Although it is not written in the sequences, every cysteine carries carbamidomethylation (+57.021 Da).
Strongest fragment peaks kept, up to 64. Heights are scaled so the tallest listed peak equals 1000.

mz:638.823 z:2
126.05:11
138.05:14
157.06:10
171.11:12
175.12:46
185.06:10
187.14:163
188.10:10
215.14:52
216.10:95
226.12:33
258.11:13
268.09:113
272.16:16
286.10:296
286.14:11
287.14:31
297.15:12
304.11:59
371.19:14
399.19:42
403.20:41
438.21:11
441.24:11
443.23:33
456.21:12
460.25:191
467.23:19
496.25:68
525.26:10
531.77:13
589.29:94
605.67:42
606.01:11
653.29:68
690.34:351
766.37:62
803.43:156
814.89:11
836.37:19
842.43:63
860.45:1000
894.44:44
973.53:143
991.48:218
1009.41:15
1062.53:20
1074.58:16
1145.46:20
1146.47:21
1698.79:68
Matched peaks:
- y1 +R, 175.12
- y4 +PTS, 460.25
- y5 +E, 589.29
- y6 +T, 690.34
- y7 +L, 803.43
- y8 +G, 860.45
- y9 +I, 973.53
- y10 +T, 1074.58
- b3 +DST, 304.11
- y4-NH3, 443.23
- y8-H2O, 842.43
- b2-H2O, 185.06
- b3-H2O, 286.10
- b4-H2O, 399.19
- b5-H2O, 456.21
- internal IG, 171.11
- internal TI-CO, 187.14
- internal TI, 215.14
- internal TIG, 272.16
- internal PTS, 286.14
Possible identities:
* DSTIGLTEPTSR	99%
Molecular formula: C52H89N15O22
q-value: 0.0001

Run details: Species listed for the study: Spodoptera frugiperda and Trichoplusia ni. Sample conditions: strain: High Five; material: cells; extract: tryptic peptides, high pH reversed-phase prefractionated; method: MaxQuant Andromeda peak list, HCD FTMS. Proteins were subjected to digestion with trypsin. The software merged each recognised isotope cluster into one peak at charge 1.